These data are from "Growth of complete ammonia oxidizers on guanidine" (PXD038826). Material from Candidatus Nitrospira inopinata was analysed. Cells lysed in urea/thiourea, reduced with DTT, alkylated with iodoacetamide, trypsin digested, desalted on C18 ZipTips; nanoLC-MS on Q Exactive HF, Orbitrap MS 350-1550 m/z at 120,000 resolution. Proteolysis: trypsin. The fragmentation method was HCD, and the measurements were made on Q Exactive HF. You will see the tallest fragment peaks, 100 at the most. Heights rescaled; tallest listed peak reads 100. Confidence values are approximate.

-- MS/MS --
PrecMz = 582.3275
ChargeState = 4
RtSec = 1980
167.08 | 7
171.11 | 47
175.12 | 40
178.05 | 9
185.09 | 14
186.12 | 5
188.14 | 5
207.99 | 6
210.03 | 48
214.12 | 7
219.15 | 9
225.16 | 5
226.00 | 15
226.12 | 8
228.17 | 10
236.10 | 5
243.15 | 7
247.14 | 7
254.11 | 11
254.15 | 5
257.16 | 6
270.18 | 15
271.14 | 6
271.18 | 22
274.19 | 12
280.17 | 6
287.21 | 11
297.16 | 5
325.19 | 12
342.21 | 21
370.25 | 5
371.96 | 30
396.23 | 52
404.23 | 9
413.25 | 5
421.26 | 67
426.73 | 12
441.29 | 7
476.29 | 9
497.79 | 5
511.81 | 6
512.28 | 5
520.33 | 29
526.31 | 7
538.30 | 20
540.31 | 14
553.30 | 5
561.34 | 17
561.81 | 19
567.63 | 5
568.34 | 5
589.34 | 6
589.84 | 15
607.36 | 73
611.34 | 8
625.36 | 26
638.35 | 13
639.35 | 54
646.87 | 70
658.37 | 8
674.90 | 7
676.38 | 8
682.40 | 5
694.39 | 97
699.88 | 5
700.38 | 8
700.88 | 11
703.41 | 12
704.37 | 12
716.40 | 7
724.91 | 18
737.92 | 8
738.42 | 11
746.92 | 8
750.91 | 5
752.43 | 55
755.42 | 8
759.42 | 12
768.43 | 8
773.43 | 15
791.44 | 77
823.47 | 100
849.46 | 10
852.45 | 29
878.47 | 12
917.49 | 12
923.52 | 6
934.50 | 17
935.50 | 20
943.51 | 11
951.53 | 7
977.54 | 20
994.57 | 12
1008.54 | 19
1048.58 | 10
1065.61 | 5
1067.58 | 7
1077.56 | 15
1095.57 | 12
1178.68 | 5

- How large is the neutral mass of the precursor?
  Applying (m/z − 1.00728) × 4 yields 2325.281 Da.

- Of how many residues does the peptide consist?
  It contains 21 residues.

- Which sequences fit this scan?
  1. AVVK[Carbamyl]PHRTFVNVGSPSSVFVR (85%)
2. [Carbamyl]-AVVKPHRTFVNVGSPSSVFVR (5%)
Same sequence; the site is what is uncertain.

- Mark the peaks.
  167.08: int(SP-H2O); 171.11: b2+; 175.12: y1+; 185.09: int(SP); 186.12: int(VN-CO); 214.12: int(VN); 219.15: int(FV-CO); 247.14: int(FV); 257.16: y2-NH3+; 270.18: b3+; 271.14: int(NVG); 271.18: int(VK[Carbamyl]); 274.19: y2+; 370.25: int(VVK[Carbamyl]); 396.23: y7++; 404.23: y3-NH3+; 421.26: y3+; 441.29: b4+; 520.33: y4+; 540.31: b9++; 589.34: y5-H2O+; 589.84: b10++; 607.36: y5+; 638.35: b11-NH3++; 646.87: b11++; 658.37: b6-NH3+; 676.38: y6-H2O+; 694.39: y6+; 716.40: b13-NH3++; 724.91: b13++; 759.42: b14-H2O++; 768.43: b14++; 773.43: y7-H2O+; 791.44: y7+; 878.47: y8+; 917.49: y9-H2O+; 934.50: y17-H2O++; 935.50: y9+; 943.51: y17++; 1067.58: b20-H2O++; 1178.68: b10+

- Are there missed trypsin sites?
  Count: 1. Location: after R7.